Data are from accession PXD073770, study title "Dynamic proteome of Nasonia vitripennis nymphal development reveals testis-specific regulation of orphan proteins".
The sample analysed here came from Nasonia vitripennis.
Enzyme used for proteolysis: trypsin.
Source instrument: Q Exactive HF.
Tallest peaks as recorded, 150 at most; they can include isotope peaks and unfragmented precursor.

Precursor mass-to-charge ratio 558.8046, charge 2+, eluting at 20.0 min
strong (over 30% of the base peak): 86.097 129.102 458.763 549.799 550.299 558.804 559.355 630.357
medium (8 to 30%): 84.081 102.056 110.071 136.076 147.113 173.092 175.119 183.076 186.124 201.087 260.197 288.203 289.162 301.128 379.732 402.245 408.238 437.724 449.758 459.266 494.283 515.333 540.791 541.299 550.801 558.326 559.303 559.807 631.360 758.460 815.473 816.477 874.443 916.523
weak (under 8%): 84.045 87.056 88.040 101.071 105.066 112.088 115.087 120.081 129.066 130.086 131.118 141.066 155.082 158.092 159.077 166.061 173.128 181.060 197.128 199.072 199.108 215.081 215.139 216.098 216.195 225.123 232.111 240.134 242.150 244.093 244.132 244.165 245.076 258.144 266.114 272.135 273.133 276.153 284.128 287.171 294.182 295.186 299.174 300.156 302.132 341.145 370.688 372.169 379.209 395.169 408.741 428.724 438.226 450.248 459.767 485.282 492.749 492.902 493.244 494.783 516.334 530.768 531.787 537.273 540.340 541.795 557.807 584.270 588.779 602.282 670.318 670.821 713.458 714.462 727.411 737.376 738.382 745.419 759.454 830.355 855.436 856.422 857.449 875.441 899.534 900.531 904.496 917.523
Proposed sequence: EATGKDLINR (0.99)
Modifications: none
Elemental formula: C46H81N15O17
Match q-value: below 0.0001
Protein match: ATP-citrate synthase (100119651, A0A7M7H182)
Position in protein: 8-17
Taxon: Nasonia vitripennis
Ions assigned: 175.119 is y1; 289.162 is y2; 402.245 is y3; 515.333 is y4; 630.357 is y5; 758.460 is y6; 379.732 is y6^2; 815.473 is y7; 408.238 is y7^2; 916.523 is y8; 458.763 is y8^2; 494.283 is y9^2; 201.087 is b2; 244.132 is b5^2; 602.282 is b6; 158.092 is y1-NH3; 272.135 is y2-NH3; 449.758 is y8-H2O^2; 450.248 is y8-NH3^2; 485.282 is y9-H2O^2; 183.076 is b2-H2O; 284.128 is b3-H2O; 341.145 is b4-H2O; 584.270 is b6-H2O; 102.056 is a1; 173.092 is a2; 549.799 is precursor-H2O^2; 558.804 is precursor^2; 141.066 is internal TG-H2O; 159.077 is internal TG; 186.124 is internal GK; 287.171 is internal TGK; 84.045 is imm E-H2O; 84.081 is imm K-NH3; 86.097 is imm L/I; 87.056 is imm N; 88.040 is imm D; 112.088 is imm R-NH3; 408.741 is y7^2 iso1; 459.266 is y8^2 iso1; 459.767 is y8^2 iso2; 494.783 is y9^2 iso1; 516.334 is y4 iso1; 550.299 is precursor-H2O^2 iso1; 550.801 is precursor-H2O^2 iso2; 559.303 is precursor^2 iso1; 559.807 is precursor^2 iso2; 631.360 is y5 iso1; 816.477 is y7 iso1; 917.523 is y8 iso1